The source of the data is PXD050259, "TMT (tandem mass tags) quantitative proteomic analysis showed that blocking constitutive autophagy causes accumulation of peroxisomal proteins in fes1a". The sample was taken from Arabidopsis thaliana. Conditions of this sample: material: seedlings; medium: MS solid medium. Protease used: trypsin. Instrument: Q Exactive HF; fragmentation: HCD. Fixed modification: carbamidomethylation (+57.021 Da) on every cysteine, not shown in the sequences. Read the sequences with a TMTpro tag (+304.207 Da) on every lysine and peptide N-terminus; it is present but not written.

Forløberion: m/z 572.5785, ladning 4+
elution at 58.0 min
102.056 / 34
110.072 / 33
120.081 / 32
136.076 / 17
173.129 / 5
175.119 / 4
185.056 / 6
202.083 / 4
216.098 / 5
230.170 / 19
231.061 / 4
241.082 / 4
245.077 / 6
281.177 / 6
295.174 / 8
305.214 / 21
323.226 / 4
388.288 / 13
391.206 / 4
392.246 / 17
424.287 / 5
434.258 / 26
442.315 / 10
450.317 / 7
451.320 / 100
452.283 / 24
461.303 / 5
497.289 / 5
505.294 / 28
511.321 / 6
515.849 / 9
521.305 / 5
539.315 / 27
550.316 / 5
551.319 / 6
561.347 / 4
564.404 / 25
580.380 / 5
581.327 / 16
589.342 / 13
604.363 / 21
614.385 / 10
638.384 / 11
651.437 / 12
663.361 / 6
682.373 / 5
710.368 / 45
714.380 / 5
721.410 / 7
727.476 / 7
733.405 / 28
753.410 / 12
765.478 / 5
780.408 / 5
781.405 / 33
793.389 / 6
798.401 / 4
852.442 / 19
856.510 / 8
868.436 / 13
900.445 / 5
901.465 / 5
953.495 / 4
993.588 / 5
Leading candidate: EAVELPLTHHELYK (secure)
Modified residues: only the fixed ones
Formula: C93[13C]14H169N21[15N]4O29
Intensity explained: 39%
Backbone bonds with an ion: 9 of 13
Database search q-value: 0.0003
Order not fixed by the main ion series: P6-H9, E11-L12
Identified fragments:
ion	m/z
immonium E	102.056
immonium H	110.072
immonium Y	136.076
tag ion	305.214
b1	434.258
y1	451.320
y5++	497.289
b2	505.294
b3	604.363
y2	614.385
y9++	721.410
b4	733.405
y4	856.510
Further peaks fit a co-eluting peptide: EFEAATNSLK/3 at m/z 573.33, with y2 564.404, b2 581.327, y3 651.437, b3 710.368, y4 765.478, b4 781.405, b5 852.442, b6 953.495